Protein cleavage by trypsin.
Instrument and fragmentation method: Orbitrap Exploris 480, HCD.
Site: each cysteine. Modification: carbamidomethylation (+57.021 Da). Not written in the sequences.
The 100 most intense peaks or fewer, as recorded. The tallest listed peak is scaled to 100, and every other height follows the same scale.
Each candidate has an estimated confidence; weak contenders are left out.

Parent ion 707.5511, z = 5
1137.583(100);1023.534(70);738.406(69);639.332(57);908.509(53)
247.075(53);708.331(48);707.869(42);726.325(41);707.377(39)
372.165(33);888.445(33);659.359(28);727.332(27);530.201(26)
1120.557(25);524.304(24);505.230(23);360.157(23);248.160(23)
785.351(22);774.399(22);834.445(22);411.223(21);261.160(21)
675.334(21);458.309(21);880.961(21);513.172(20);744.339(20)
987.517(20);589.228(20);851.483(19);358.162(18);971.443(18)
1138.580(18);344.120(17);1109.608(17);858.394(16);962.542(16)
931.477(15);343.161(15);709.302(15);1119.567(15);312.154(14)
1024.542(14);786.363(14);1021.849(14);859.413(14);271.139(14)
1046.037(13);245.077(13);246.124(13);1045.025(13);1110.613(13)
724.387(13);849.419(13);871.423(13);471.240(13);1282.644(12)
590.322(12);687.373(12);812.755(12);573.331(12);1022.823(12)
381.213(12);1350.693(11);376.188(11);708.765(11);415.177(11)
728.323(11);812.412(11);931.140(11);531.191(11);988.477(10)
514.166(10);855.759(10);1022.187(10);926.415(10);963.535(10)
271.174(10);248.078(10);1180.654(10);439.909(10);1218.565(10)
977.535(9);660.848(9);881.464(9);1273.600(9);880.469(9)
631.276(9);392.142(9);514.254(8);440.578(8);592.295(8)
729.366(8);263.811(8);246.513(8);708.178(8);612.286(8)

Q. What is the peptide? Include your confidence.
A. AHYVCLNIECGKDTLAELEHAFKFNDAVLR [high]

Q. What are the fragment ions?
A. 458.31 y4; 573.33 y5 +D; 687.37 y6 +N; 834.45 y7 +F; 962.54 y8 +K; 1109.61 y9 +F; 1180.65 y10 +A; 659.36 y11 2+ +H; 439.91 y11 3+; 880.47 y15 2+; 987.52 y17 2+ +TL; 1045.03 y18 2+ +D; 1137.58 y20 2+ +GK; 1021.85 y26 3+; 372.17 b3 +AHY; 471.24 b4 +V; 631.28 b5 +C; 744.34 b6 +L; 858.39 b7 +N; 1120.56 b29 3+; 271.17 y2-NH3; 1273.60 y22-NH3 2+; 726.33 b6-H2O; 727.33 b6-H2O iso1; 1022.19 y26 3+ iso1; 1110.61 y9 iso1